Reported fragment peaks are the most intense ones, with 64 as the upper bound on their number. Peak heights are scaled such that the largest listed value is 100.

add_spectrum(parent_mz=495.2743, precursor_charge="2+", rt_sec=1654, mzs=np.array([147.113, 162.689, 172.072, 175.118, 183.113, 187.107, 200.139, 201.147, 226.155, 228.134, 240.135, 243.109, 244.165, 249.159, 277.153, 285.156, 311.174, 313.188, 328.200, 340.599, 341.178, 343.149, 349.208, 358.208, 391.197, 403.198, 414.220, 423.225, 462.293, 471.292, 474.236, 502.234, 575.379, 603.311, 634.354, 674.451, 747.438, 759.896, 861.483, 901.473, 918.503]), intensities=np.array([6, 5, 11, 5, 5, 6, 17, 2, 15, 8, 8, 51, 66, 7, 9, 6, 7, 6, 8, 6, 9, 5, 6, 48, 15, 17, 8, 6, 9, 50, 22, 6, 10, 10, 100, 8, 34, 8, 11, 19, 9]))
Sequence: AGNLYINPK, almost certain, 99%
Modifications: none
Theoretical neutral mass: 988.5342 Da
Error: -0.1 ppm
Bond coverage: 8 of 8
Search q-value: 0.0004
Ion assignments: y1 147.113 | internal GN 172.072 | internal NL-CO 200.139 | y2-H2O 226.155 | internal NL 228.134 | b3 243.109 | y2 244.165 | internal LY-CO 249.159 | internal LY 277.153 | internal GNL 285.156 | y3-NH3 341.178 | y3 358.208 | internal NLY 391.197 | y4 471.292 | b5-NH3 502.234 | y5 634.354 | y6 747.438 | y7 861.483 | y8-NH3 901.473 | y8 918.503

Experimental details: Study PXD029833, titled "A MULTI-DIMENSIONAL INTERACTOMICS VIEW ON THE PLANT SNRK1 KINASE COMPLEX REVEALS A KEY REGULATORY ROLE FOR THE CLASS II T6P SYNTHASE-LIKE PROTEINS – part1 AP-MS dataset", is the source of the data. Sampled organism(s): Arabidopsis thaliana. Proteolysis: trypsin.